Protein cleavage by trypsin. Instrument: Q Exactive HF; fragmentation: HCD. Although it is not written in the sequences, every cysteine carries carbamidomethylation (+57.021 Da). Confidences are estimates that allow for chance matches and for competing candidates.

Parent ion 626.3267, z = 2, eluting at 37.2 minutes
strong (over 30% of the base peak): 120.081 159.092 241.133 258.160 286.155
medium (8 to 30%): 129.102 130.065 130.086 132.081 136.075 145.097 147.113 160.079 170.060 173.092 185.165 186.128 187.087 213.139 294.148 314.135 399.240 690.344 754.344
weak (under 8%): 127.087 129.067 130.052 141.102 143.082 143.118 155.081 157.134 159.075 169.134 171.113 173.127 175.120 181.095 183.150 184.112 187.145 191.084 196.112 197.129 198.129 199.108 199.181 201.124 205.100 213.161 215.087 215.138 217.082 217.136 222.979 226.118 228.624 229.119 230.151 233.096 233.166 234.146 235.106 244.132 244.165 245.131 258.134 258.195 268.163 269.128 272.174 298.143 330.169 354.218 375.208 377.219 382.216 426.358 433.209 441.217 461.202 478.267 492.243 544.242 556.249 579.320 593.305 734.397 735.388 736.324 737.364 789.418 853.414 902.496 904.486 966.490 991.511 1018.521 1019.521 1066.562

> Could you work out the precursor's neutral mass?
1250.639 Da, which is the difference m/z − 1.00728 multiplied by 2.

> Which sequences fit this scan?
WVLVPTDFM(ox)K (very strong, 99%)

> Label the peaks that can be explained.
[(258.16, "a2"), (286.16, "b2"), (159.09, "immonium W"), (120.08, "immonium F"), (129.10, "y1-H2O"), (754.34, "y6"), (690.34, "y6-CH4SO"), (399.24, "b3"), (185.17, "internal VL-CO"), (147.11, "y1"), (314.14, "internal PTD"), (130.09, "y1-NH3"), (294.15, "y2"), (441.22, "y3"), (171.11, "internal PT-CO"), (902.50, "y8-CH4SO"), (789.42, "y7-CH4SO"), (461.20, "internal PTDF"), (853.41, "y7"), (213.16, "internal VL"), (199.11, "internal PT"), (230.15, "y2-CH4SO"), (966.49, "y8"), (377.22, "y3-CH4SO"), (492.24, "y4-CH4SO"), (197.13, "internal VP"), (169.13, "internal VP-CO"), (556.25, "y4"), (181.10, "internal PT-H2O"), (217.08, "internal TD")]

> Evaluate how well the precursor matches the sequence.
The calculated m/z comes out at 626.3257, for an error of +1.5 ppm.

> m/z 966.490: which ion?
At m/z 966.490 the ion is y8, which denotes the last 8 residues (LVPTDFMK), charge 1+.